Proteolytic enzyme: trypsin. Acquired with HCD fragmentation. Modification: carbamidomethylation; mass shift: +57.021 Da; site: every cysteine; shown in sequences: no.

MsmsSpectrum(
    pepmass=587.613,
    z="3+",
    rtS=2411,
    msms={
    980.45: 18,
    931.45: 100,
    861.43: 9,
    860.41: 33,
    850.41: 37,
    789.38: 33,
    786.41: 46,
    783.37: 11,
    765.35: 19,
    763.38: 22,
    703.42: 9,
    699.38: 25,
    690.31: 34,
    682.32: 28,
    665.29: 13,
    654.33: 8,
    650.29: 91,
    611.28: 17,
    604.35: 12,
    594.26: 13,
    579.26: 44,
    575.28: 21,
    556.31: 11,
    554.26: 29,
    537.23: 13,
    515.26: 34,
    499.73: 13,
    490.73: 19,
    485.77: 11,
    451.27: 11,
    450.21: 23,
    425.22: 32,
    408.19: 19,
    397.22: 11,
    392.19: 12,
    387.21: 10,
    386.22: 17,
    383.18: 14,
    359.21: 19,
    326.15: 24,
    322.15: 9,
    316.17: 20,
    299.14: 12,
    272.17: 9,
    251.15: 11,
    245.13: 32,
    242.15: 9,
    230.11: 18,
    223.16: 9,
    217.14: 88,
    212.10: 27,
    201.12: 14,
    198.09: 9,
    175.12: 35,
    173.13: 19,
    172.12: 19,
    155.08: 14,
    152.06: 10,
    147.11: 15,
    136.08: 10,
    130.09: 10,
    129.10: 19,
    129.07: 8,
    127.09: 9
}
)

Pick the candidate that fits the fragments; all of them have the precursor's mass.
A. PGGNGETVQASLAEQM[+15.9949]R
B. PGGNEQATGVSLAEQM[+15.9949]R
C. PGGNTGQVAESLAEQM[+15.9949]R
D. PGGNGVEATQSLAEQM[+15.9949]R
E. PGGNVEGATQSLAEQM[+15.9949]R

Answer: E
Series b and y, matched ions: 10 for A, 10 for B, 11 for C, 13 for D and 15 for E.

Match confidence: confident, 99%
Identified fragments: a2 = 127.09; b2 = 155.08; y1 = 175.12; b3 = 212.10; internal GAT = 230.11; y2 = 322.15; b4 = 326.15; y3-CH4SO = 386.22; a5 = 397.22; b5-NH3 = 408.19; b5 = 425.22; y3 = 450.21; y4-CH4SO = 515.26; b6-NH3 = 537.23; b6 = 554.26; y4 = 579.26; b7-NH3 = 594.26; b7 = 611.28; y5 = 650.29; b8-NH3 = 665.29; b8 = 682.32; y6-CH4SO = 699.38; y6 = 763.38; b9-H2O = 765.35; b9 = 783.37; y7-CH4SO = 786.41; y7 = 850.41; b11-H2O = 980.45